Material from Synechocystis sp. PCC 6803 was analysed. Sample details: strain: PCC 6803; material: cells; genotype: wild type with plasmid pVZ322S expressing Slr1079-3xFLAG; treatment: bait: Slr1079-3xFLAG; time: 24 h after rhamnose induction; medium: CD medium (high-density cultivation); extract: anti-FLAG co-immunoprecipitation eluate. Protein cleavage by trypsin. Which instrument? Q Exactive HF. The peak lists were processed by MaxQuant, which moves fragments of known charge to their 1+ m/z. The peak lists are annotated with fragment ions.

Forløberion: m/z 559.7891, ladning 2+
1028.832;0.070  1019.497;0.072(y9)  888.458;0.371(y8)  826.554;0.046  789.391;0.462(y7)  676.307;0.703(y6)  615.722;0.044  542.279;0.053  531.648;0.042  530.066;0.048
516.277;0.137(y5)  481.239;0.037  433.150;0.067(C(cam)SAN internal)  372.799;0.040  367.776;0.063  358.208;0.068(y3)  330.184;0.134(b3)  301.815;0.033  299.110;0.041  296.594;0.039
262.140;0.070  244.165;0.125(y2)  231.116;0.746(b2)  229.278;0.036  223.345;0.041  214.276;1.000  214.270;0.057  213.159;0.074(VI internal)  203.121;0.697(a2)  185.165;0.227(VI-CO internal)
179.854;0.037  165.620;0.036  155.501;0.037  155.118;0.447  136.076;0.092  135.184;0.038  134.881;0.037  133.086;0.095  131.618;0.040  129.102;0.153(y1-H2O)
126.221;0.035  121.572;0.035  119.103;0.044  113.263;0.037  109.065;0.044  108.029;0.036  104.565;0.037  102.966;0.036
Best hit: VMVIC(cam)SANPK (prob. 99%)
Modifications: carbamidomethylation on C5
Mass error: +1.1 ppm
Matched intensity: 58%
Bonds covered: 7 of 9
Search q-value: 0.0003
Source protein: Large ribosomal subunit protein bL36 (rpmJ, P73300)
Position in protein: 23-32
Precursor neutral mass: 1117.564 Da
Stretches of unproven order: S6-A7, P9-K10